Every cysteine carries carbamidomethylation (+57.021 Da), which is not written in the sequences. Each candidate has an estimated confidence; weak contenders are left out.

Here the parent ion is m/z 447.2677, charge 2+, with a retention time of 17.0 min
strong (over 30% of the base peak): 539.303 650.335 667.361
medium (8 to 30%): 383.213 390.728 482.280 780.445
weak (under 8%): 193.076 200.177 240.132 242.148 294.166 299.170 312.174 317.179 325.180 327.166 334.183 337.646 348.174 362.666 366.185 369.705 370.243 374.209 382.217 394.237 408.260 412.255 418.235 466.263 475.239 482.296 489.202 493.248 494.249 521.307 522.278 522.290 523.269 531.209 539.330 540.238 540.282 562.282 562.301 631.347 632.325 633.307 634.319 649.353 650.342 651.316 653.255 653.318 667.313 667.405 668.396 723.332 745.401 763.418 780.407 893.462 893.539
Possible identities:
1. ILQGVAHR: very strong, 99%
Elemental formula: C39H68N14O10
Precursor error: -3.8 ppm
Cleavages seen: 6 of 7
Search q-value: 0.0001
Protein match: Beta-ketoacyl-[acyl-carrier-protein] synthase III (fabH, Q9A8I4)
Protein positions: 255-262
Protein's organism: Caulobacter vibrioides
Peak assignments:
- y2+, 312.174
- y3+, 383.213
- y4+, 482.280
- y5+, 539.303
- y6+, 667.361
- y6++, 334.183
- y7+, 780.445
- y7++, 390.728
- b4+, 412.255
- y2-H2O+, 294.166
- y3-NH3+, 366.185
- y5-NH3+, 522.278
- y6-NH3+, 650.335
- y7-NH3+, 763.418
- y7-NH3++, 382.217
- b4-H2O+, 394.237
- int LQ, 242.148
- int LQG, 299.170

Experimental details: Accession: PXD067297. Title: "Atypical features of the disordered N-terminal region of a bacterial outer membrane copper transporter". organism=Caulobacter vibrioides NA1000. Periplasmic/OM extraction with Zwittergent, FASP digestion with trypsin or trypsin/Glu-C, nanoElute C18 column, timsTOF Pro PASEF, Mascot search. Experimental condition: strain: NA1000; medium: PYE. Digestion enzyme: trypsin. The instrument used was timsTOF Pro.